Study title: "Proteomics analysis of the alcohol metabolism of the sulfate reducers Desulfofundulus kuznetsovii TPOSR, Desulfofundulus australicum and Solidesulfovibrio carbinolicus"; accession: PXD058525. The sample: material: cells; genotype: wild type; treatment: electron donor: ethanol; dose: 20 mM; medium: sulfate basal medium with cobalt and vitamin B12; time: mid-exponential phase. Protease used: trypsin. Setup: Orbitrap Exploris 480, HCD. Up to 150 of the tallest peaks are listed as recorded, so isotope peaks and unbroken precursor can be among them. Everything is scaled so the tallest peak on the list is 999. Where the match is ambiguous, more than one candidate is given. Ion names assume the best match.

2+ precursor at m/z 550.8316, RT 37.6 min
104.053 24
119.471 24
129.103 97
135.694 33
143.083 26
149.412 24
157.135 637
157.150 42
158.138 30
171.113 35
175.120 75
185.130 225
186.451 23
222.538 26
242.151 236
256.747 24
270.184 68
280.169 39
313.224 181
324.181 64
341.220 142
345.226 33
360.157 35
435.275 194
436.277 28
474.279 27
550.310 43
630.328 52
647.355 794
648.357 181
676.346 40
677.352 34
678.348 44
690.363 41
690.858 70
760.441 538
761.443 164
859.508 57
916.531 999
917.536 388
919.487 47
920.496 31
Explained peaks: 175.120 y1, 435.275 y3, 647.355 y5, 324.181 y5^2+, 760.441 y6, 859.508 y7, 916.531 y8, 185.130 b2, 242.151 b3, 341.220 b4, 630.328 y5-17, 157.135 a2, 313.224 a4, 171.113 IG internal, 270.184 IGV internal, 360.157 PDF internal, 158.138 a2 isotope, 436.277 y3 isotope, 648.357 y5 isotope, 761.443 y6 isotope, 917.536 y8 isotope
Putative peptide: AIGVLPDFLR
Probability correct: 99%
Modified residues: none; Calculated monoisotopic mass: 1099.6390 Da; Matched intensity: 87%; Bond coverage: 6 of 9; Source protein: Cytokinin riboside 5'-monophosphate phosphoribohydrolase (C3Y92_11405, A0A4P6HKT3); Position in protein: 60-69; Precursor neutral mass: 1099.649 Da; Stretches of unproven order: A1-I2, P6-D7, F8-L9